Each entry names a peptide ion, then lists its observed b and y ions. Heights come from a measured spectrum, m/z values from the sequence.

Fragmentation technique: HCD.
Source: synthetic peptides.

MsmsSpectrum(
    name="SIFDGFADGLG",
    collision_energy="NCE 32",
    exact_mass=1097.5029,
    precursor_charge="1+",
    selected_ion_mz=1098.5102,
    ms2={189.123: (89, "y2"), 201.123: (999, "b2"), 246.145: (89, "y3"), 348.192: (232, "b3"), 432.209: (125, "y5"), 463.219: (375, "b4"), 520.240: (606, "b5"), 579.277: (107, "y6"), 667.309: (375, "b6"), 738.346: (214, "b7"), 853.373: (161, "b8"), 898.394: (125, "y9"), 910.394: (250, "b9")}
)

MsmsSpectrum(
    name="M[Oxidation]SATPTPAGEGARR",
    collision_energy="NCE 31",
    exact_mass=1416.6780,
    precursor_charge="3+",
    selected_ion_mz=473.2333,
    ms2={175.119: (60, "y1"), 230.143: (30, "y4^2"), 235.075: (200, "b2"), 306.112: (90, "b3"), 323.175: (10, "y6^2"), 407.159: (40, "b4"), 407.220: (470, "y8^2"), 457.744: (130, "y9^2"), 459.279: (40, "y4"), 506.270: (999, "y10^2"), 556.794: (410, "y11^2"), 592.313: (290, "y12^2"), 635.829: (250, "y13^2"), 645.343: (20, "y6"), 716.380: (10, "y7"), 813.433: (90, "y8"), 914.480: (20, "y9"), 1011.533: (10, "y10")}
)

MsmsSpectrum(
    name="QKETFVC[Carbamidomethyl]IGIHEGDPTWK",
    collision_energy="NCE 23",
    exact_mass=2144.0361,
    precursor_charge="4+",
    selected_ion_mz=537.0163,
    ms2={147.113: (20, "y1"), 317.663: (50, "b5^2"), 333.192: (20, "y2"), 367.198: (80, "b6^2"), 418.216: (20, "y11^3"), 447.213: (50, "b7^2"), 471.559: (200, "y12^3"), 485.225: (50, "y8^2"), 487.251: (20, "b4"), 504.582: (120, "y13^3"), 531.293: (250, "y4"), 538.924: (10, "b14^3"), 541.767: (30, "y9^2"), 570.278: (340, "y10^2"), 571.275: (70, "b15^3"), 626.820: (420, "y11^2"), 634.320: (160, "b5"), 673.000: (10, "y17^3"), 703.341: (30, "y6"), 706.835: (999, "y12^2"), 733.388: (60, "b6"), 756.369: (240, "y13^2"), 829.903: (10, "y14^2"), 832.384: (30, "y7"), 893.419: (30, "b7"), 969.442: (30, "y8"), 1139.548: (20, "y10")}
)

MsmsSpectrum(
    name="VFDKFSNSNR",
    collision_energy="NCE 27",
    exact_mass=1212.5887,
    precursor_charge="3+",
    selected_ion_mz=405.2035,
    ms2={175.119: (60, "y1"), 247.144: (60, "b2"), 289.162: (40, "y2"), 376.194: (160, "y3"), 426.720: (559, "y7^2"), 484.233: (599, "y8^2"), 490.237: (150, "y4"), 557.767: (999, "y9^2"), 577.269: (699, "y5"), 724.337: (819, "y6"), 852.432: (80, "y7"), 967.459: (20, "y8")}
)

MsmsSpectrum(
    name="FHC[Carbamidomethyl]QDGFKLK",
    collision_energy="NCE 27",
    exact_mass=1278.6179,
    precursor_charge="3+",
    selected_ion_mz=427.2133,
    ms2={147.113: (320, "y1"), 194.650: (20, "y3^2"), 260.197: (310, "y2"), 268.184: (120, "y4^2"), 285.135: (999, "b2"), 287.116: (50, "b4^2"), 296.694: (689, "y5^2"), 344.629: (110, "b5^2"), 354.208: (60, "y6^2"), 373.140: (10, "b6^2"), 388.292: (320, "y3"), 418.237: (20, "y7^2"), 445.165: (190, "b3"), 498.253: (589, "y8^2"), 535.360: (190, "y4"), 566.782: (460, "y9^2"), 573.224: (80, "b4"), 592.382: (350, "y5"), 688.251: (130, "b5"), 707.409: (200, "y6"), 745.272: (120, "b6"), 835.467: (20, "y7"), 892.341: (80, "b7"), 995.498: (20, "y8")}
)

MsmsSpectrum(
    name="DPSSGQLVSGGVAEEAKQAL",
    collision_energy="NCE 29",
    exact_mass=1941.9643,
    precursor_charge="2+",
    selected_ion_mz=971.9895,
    ms2={132.102: (70, "y1"), 203.139: (30, "y2"), 213.087: (220, "b2"), 300.119: (260, "b3"), 331.198: (140, "y3"), 387.151: (110, "b4"), 444.173: (170, "b5"), 459.293: (400, "y4"), 530.330: (320, "y5"), 572.231: (659, "b6"), 659.372: (190, "y6"), 685.315: (999, "b7"), 784.384: (749, "b8"), 788.415: (130, "y7"), 859.452: (230, "y8"), 870.924: (50, "b18^2"), 871.416: (190, "b9"), 906.442: (100, "b19^2"), 914.476: (50, "y19^2"), 985.458: (90, "b11"), 1015.542: (110, "y10"), 1072.563: (280, "y11"), 1084.527: (140, "b12"), 1155.564: (80, "b13"), 1159.595: (739, "y12"), 1258.664: (370, "y13"), 1284.607: (40, "b14"), 1371.748: (190, "y14"), 1413.649: (30, "b15"), 1484.686: (50, "b16"), 1499.806: (30, "y15"), 1556.828: (110, "y16"), 1643.860: (50, "y17"), 1730.892: (40, "y18")}
)

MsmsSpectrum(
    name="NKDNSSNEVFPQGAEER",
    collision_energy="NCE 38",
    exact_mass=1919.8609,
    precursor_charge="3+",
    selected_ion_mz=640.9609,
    ms2={175.119: (160, "y1"), 243.145: (40, "b2"), 304.162: (200, "y2"), 358.172: (20, "b3"), 393.691: (250, "y7^2"), 433.204: (30, "y3"), 445.186: (70, "b8^2"), 467.225: (10, "y8^2"), 472.215: (50, "b4"), 504.241: (30, "y4"), 559.247: (40, "b5"), 561.263: (370, "y5"), 646.279: (30, "b6"), 689.321: (190, "y6"), 760.322: (100, "b7"), 786.374: (999, "y7"), 889.365: (200, "b8"), 933.442: (280, "y8"), 988.433: (70, "b9"), 1032.511: (30, "y9")}
)

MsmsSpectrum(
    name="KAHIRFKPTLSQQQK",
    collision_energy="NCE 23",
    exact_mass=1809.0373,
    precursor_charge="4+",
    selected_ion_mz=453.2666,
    ms2={398.249: (250, "b10^3"), 561.321: (999, "y14^3"), 618.321: (500, "y5")}
)

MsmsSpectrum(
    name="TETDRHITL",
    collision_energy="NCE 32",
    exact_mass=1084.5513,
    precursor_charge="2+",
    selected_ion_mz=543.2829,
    ms2={132.102: (50, "y1"), 231.098: (270, "b2"), 233.150: (360, "y2"), 332.145: (10, "b3"), 346.234: (10, "y3"), 370.670: (340, "b6^2"), 427.212: (250, "b7^2"), 428.238: (80, "y7^2"), 447.172: (10, "b4"), 477.736: (270, "b8^2"), 483.293: (20, "y4"), 492.759: (50, "y8^2"), 603.273: (160, "b5"), 639.394: (80, "y5"), 740.332: (999, "b6"), 754.421: (100, "y6"), 853.416: (310, "b7"), 855.468: (579, "y7"), 954.464: (20, "b8"), 984.511: (80, "y8")}
)

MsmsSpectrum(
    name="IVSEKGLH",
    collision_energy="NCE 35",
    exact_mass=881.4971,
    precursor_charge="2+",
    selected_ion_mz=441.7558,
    ms2={156.077: (440, "y1"), 213.160: (170, "b2"), 269.161: (70, "y2"), 326.182: (260, "y3"), 335.680: (160, "y6^2"), 385.214: (190, "y7^2"), 454.277: (250, "y4"), 583.320: (120, "y5"), 614.351: (120, "b6"), 670.352: (999, "y6"), 769.420: (310, "y7")}
)